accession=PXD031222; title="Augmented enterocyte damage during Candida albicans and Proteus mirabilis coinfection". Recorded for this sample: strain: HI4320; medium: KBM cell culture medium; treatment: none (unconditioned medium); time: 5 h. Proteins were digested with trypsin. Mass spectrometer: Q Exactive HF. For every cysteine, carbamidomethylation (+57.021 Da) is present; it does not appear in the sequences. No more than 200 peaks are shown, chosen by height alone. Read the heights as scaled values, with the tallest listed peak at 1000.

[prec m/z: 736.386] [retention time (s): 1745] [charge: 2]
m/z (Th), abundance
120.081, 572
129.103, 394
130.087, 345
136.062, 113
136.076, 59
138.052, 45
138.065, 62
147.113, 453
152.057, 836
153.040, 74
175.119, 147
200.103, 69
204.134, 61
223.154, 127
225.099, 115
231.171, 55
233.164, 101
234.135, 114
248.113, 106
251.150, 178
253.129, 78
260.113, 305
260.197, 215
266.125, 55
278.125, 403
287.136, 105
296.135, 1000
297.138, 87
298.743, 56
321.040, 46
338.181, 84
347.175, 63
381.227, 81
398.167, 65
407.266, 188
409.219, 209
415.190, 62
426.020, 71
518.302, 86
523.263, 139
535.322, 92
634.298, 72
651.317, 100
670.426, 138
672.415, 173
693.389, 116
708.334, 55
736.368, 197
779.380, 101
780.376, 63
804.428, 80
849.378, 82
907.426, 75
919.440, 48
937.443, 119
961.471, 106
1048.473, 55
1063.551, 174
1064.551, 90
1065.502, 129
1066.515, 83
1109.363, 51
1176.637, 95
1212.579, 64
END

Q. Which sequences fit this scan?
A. ASHLNQQSAQFIK (99%)

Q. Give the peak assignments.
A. 120.081 F immonium, 129.103 y1-H2O, 130.087 y1-NH3, 147.113 y1, 200.103 int AQ, 223.154 int HL-CO, 225.099 int SH, 251.150 int HL, 260.197 y2, 278.125 b3-H2O, 287.136 int QSA, 296.135 b3, 297.138 b3 isotope, 338.181 int SHL, 381.227 a4, 407.266 y3, 409.219 b4, 415.190 int QQSA, 518.302 y4-NH3, 523.263 b5, 535.322 y4, 634.298 b6-NH3, 651.317 b6, 693.389 y6, 779.380 b7, 804.428 y7-NH3, 849.378 b8-NH3, 919.440 b9-H2O, 937.443 b9, 1048.473 b10-NH3, 1063.551 y9, 1064.551 y9 isotope, 1065.502 b10, 1176.637 y10, 1212.579 b11